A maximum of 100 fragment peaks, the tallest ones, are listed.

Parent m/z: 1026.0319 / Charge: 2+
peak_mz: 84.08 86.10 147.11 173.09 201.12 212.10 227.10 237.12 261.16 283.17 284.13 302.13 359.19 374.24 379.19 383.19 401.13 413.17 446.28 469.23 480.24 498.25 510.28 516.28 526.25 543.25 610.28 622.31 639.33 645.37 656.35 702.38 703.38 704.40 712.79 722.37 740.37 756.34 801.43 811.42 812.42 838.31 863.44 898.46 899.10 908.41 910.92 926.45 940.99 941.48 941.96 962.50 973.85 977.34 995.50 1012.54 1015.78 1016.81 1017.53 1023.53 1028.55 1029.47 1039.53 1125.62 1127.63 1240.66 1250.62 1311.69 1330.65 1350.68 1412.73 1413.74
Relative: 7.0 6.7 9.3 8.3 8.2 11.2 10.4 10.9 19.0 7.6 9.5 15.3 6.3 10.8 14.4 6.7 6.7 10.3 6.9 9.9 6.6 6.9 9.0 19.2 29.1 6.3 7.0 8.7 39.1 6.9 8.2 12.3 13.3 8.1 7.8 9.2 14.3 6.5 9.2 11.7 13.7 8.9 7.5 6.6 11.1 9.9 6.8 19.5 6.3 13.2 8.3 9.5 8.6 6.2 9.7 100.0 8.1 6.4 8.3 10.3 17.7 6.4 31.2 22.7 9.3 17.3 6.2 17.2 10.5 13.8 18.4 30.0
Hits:
1. LGPEEITADIPNVGEAALNK	very strong, 99%
PTMs: none | Elemental formula: C89H147N23O32 | Mass error: -4.4 ppm | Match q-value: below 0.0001 | Source protein: DNA-directed RNA polymerase subunit beta (rpoB, Q88QP2) | Location: 850-869 | Organism: Pseudomonas putida | Order not shown by the fragments: L1-G2, P3-E5, P11-N12, G14-A17
Peak assignments:
- 147.11: y1
- 261.16: y2
- 374.24: y3
- 702.38: y7
- 801.43: y8
- 1012.54: y10
- 1125.62: y11
- 1240.66: y12
- 1311.69: y13
- 656.35: y13++
- 1412.73: y14
- 940.99: y18++
- 526.25: b5
- 639.33: b6
- 740.37: b7
- 811.42: b8
- 926.45: b9
- 1039.53: b10
- 1250.62: b12
- 898.46: y9-NH3
- 995.50: y10-NH3
- 498.25: y10-NH3++
- 379.19: b4-H2O
- 722.37: b7-H2O
- 1017.53: parent-NH3++
- 173.09: TA internal
- 212.10: PN internal
- 227.10: PE internal
- 284.13: GPE internal
- 413.17: GPEE internal
- 469.23: PEEI internal
- 86.10: L/I immonium
- 1413.74: y14 M+1

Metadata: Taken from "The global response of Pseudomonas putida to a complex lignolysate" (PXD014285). This sample is of Pseudomonas putida KT2440 origin. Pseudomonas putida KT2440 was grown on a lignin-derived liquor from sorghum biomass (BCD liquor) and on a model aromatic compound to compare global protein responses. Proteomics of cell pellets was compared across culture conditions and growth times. Proteins were digested with trypsin. The instrument in this experiment was 6550 iFunnel Q-TOF LC/MS.